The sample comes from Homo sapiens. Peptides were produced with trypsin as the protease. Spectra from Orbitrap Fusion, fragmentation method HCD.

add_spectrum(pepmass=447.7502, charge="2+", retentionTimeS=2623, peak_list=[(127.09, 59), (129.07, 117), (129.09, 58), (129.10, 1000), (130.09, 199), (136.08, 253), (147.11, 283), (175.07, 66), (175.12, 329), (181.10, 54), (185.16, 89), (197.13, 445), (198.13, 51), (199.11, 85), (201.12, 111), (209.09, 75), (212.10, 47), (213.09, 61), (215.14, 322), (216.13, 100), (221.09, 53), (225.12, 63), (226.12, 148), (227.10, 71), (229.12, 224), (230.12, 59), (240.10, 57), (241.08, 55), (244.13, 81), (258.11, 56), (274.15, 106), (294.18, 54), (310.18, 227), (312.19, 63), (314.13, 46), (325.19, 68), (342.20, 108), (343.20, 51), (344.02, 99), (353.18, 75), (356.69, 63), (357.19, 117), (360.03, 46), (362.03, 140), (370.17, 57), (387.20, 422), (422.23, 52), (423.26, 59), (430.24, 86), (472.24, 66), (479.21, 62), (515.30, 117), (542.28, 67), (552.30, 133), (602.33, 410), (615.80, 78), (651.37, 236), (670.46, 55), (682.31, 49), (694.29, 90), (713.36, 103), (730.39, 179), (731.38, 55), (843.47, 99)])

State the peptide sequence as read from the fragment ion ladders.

Precursor m/z 447.7502, charge 2+, neutral mass 893.486 Da.

y ladder (C-terminus first), start = water + proton (19.018):
y1 147.11: +128.09 = K
y2 310.18: +163.07 = Y
y3 423.26: +113.08 = L/I
y4 552.30: +129.04 = E
y5 651.37: +99.07 = V
Interval from the last y ion to the full peptide (MH+): 243.12 = possibly D + K, or R + S (order not shown)

In the b series, reading runs from the N-terminus and begins at a proton (1.007):
b2 244.13: +243.12 = possibly D + K, or R + S (order not shown)
b3 343.20: +99.07 = V
b4 472.24: +129.04 = E
Gap between the last b ion and the whole peptide (MH+, less water): 404.24 = a gap, left open

What the steps support is (243.12 Da)VELYK; they leave the rest open. Read L as L or I.

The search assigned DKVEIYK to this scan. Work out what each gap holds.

Gap 243.12 -> DK (243.122)
Its calculated mass is 893.486 Da, and the precursor gives 893.486.

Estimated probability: 0.99
Fragment ions:
* 147.11 = y(1)+
* 310.18 = y(2)+
* 423.26 = y(3)+
* 552.30 = y(4)+
* 651.37 = y(5)+
* 244.13 = b(2)+
* 343.20 = b(3)+
* 472.24 = b(4)+
* 129.10 = y(1)-H2O+
* 130.09 = y(1)-NH3+
* 226.12 = b(2)-H2O+
* 227.10 = b(2)-NH3+
* 325.19 = b(3)-H2O+
* 730.39 = b(6)-H2O+
* 216.13 = a(2)+
* 342.20 = internal VEI
* 136.08 = Imm-Y